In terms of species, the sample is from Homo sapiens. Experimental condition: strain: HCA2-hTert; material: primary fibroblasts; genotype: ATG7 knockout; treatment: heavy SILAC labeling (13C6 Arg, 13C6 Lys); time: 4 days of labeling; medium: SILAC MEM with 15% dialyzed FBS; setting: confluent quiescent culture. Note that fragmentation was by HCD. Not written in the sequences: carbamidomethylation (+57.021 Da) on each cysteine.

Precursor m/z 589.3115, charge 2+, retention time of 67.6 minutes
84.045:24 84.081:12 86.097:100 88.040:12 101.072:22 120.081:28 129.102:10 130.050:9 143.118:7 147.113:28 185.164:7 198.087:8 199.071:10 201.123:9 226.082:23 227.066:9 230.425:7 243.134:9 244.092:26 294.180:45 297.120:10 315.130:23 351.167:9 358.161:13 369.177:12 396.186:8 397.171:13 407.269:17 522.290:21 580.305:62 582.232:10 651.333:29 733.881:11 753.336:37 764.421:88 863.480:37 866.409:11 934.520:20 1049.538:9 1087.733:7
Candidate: QDAVLEDIFK - very strong, 99%
Chemical formula: C53H84N12O18 | Precursor error: +4.9 ppm | Explained intensity: 86% | Bond coverage: 9 of 9 | Protein match: Peptidyl-prolyl cis-trans isomerase FKBP7 (FKBP7, Q9Y680) | Order taken from the database: none
Fragment assignments: y1 147.113, y2 294.180, y3 407.269, y4 522.290, y5 651.333, y6 764.421, y7 863.480, y8 934.520, y9 1049.538, b2 244.092, b3 315.130, y1-H2O 129.102, b2-H2O 226.082, b2-NH3 227.066, b3-H2O 297.120, b4-H2O 396.186, b4-NH3 397.171, b7-H2O 753.336, a1 101.072, precursor-H2O 2+ 580.305, internal LE 243.134, internal LED 358.161, imm(E-H2O) 84.045, imm(K-NH3) 84.081, imm(L/I) 86.097, imm(D) 88.040, imm(F) 120.081